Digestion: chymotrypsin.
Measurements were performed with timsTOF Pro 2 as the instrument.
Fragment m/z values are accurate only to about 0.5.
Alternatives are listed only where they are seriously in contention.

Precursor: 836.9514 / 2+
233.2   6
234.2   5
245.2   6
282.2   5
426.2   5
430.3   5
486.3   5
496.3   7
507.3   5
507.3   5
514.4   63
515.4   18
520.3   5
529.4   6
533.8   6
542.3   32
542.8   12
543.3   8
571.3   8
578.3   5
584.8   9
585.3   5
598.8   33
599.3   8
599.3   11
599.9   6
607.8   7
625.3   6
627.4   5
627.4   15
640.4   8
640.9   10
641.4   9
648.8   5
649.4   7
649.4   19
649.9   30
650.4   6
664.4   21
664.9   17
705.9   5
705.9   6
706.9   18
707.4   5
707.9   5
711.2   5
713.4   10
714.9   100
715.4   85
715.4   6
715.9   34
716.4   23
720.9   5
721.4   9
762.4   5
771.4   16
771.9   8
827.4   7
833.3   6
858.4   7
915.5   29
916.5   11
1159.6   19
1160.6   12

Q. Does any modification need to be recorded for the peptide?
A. Yes, the peptide has carbamidomethylation on C4.

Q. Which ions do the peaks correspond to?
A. [(233.2, "y2"), (245.2, "b2"), (496.3, "y5-H2O"), (514.4, "y5"), (515.4, "y5 13C"), (627.4, "y6"), (664.4, "b12++"), (714.9, "y13++"), (771.4, "y14++ or b14++"), (858.4, "b7"), (1159.6, "b10"), (1160.6, "b10 13C")]

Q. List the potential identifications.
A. MIPC(+57.02)EKVSTLPAITL
Confidence: 99%

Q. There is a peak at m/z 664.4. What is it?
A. Ion b12++ is the peak at m/z 664.4: the first 12 residues (MIPCEKVSTLPA), charge 2+.